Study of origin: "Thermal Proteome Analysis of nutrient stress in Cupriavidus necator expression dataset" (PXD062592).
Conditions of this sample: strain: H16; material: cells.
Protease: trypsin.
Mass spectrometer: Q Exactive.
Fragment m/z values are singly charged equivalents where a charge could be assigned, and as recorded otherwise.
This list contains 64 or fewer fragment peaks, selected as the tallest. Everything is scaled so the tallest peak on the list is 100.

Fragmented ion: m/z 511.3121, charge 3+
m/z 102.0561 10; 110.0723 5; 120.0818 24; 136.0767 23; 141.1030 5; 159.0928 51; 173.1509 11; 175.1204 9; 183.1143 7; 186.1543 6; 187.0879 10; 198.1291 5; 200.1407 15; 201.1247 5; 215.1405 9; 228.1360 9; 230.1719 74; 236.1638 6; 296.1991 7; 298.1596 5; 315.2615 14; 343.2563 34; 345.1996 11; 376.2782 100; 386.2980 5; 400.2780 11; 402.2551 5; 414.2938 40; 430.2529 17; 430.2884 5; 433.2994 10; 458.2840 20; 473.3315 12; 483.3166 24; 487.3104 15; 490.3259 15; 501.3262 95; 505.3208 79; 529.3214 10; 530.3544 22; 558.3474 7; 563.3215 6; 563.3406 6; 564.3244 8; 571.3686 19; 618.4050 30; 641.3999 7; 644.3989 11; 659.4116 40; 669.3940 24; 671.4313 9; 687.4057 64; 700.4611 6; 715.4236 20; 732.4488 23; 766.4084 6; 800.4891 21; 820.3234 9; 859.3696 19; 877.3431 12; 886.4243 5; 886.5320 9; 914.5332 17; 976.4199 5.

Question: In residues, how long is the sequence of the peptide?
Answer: Residues: 9.

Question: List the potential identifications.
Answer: [+229.1629]-LASWLNLEK[+229.1629]
Estimated confidence: 99%

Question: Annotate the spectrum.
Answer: 376.2782: y1 | 505.3208: y2 | 618.4050: y3 | 732.4488: y4 | 343.2563: b1 | 414.2938: b2 | 501.3262: b3 | 687.4057: b4 | 800.4891: b5 | 914.5332: b6 | 487.3104: y2-H2O | 715.4236: y4-NH3 | 483.3166: b3-H2O | 669.3940: b4-H2O | 315.2615: a1 | 386.2980: a2 | 473.3315: a3 | 659.4116: a4 | 200.1407: int. LN-CO | 228.1360: int. LN | 102.0561: immonium E | 159.0928: immonium W | 230.1719: intact tag

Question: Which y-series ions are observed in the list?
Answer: y1, y2, y3 and y4.

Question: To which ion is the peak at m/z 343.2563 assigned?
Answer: The annotation at m/z 343.2563 is b1, which stands for the first residue (L), charge 1+.